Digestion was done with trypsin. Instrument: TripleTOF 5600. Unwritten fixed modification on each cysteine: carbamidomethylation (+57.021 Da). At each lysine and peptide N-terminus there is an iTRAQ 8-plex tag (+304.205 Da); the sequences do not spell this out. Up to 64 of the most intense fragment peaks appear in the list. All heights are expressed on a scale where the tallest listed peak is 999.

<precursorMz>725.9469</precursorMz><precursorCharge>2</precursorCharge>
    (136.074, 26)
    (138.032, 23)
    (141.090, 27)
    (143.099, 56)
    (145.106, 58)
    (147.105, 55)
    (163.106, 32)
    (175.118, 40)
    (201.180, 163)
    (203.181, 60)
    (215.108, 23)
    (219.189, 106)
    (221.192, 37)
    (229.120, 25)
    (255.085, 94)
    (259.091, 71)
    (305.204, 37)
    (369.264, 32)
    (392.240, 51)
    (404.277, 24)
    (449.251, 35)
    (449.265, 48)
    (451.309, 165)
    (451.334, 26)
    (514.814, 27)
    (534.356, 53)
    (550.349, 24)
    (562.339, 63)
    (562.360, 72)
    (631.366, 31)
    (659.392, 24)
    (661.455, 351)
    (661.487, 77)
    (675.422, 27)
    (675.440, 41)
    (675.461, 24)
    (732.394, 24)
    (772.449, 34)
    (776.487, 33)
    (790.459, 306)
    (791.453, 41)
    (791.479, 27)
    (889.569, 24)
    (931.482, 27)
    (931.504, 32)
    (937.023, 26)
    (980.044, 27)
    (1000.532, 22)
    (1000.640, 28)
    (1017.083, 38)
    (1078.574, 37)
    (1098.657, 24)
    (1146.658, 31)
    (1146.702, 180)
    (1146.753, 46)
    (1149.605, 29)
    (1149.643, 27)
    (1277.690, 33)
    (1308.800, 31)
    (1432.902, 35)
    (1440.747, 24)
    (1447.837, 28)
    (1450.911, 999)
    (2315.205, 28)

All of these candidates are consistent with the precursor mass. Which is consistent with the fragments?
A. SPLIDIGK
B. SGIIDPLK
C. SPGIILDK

Selected: B, SGIIDPLK. b and y ions matched to peaks: 1 for A, 8 for B and 2 for C.

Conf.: 98%
Fragment ions: 661.455 y3; 776.487 y4; 889.569 y5; 392.240 b1; 449.265 b2; 562.360 b3; 675.440 b4; 790.459 b5; 772.449 b5-H2O; 534.356 a3; 1450.911 precursor